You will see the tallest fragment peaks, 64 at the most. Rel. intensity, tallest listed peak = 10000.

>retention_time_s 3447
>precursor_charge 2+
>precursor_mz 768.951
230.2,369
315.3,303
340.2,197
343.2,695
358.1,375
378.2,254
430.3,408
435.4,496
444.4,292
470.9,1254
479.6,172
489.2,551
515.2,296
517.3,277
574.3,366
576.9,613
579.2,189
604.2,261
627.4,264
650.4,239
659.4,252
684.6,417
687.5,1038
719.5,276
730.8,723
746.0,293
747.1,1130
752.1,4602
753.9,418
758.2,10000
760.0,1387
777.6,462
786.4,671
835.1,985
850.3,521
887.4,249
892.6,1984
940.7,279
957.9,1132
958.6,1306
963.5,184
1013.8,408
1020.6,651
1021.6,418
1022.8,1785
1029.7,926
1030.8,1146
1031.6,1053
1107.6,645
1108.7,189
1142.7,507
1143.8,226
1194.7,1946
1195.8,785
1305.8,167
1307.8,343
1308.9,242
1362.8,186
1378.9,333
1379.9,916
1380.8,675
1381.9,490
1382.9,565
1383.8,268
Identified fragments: y6 (650.4), y10 (1020.6), y11 (1107.6), y12 (1194.7), b1 (343.2), b2 (430.3), b3 (517.3), b4 (574.3), b5 (687.5), b6 (786.4), b7 (887.4), b8 (958.6), b9 (1029.7), b10 (1142.7), b11 (1305.8), b12 (1362.8), y3-NH3 (378.2), a1 (315.3), a5 (659.4), prec-H2O(2+) (760.0), y10 13C (1021.6), y11 13C (1108.7), b10 13C (1143.8), y12 13C (1195.8)
Leading candidate: [TMT6plex]-LSSGLVTAALYGR
Probability correct: 0.99
Modifications: a TMT 6/10/11-plex tag on the N-terminus
Formula: C66[13C]4H118N17[15N]O20
Calculated monoisotopic mass: 1535.8874 Da
Share of listed intensity explained: 28%
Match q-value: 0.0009
Protein match: Biotinidase (BTD, P43251)
Protein positions: 526-538
Species: Homo sapiens
Neutral mass: 1535.887 Da
Residues the ladder does not order: none

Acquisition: organism=Homo sapiens. Sample details: material: cells (streptavidin-enriched proximity-labeled proteins); genotype: doxycycline-inducible AT1R-APEX overexpression; extract: biotin-streptavidin enrichment; method: TMT multiplexed labeling, Orbitrap. enzyme=trypsin. Ions fragmented via CID. Fragment m/z values are accurate only to about 0.5.